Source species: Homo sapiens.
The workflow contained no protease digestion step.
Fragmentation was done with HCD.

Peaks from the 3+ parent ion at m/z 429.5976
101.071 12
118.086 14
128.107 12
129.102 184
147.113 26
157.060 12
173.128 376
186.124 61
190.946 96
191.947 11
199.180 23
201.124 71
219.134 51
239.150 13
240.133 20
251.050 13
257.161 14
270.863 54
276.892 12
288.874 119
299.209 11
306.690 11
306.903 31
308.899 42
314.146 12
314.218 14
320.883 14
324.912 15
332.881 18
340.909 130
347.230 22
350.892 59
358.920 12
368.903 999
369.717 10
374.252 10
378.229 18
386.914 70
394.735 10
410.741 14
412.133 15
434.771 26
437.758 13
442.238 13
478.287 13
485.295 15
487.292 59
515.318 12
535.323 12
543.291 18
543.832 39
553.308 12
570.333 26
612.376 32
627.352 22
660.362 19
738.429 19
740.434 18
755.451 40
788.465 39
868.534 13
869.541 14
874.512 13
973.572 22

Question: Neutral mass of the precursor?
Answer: Multiplying (m/z − 1.00728) by 3 gives a neutral mass of 1285.771 Da.

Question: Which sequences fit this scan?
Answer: SLIGKKGQQKTV
Confidence: secure, 99%

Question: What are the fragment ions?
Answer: [(101.071, "immonium Q"), (118.086, "y1"), (173.128, "a2"), (201.124, "b2"), (219.134, "y2"), (299.209, "int IGK"), (314.146, "int GQQ"), (314.218, "b6++"), (347.230, "y3"), (394.735, "y7++"), (442.238, "int KGQQ"), (478.287, "y9-H2O++"), (487.292, "y9++"), (535.323, "y10-NH3++"), (543.832, "y10++"), (660.362, "y6"), (788.465, "y7"), (973.572, "y9")]

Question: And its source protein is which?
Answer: Histone H2A.Z (H2AZ1, P0C0S5), residues 117 to 128.

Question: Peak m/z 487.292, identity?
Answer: m/z 487.292 is labelled y9++, which refers to the last 9 residues (GKKGQQKTV), charge 2+.

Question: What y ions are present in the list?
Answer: y1, y2, y3, y6, y7, y9 and y10.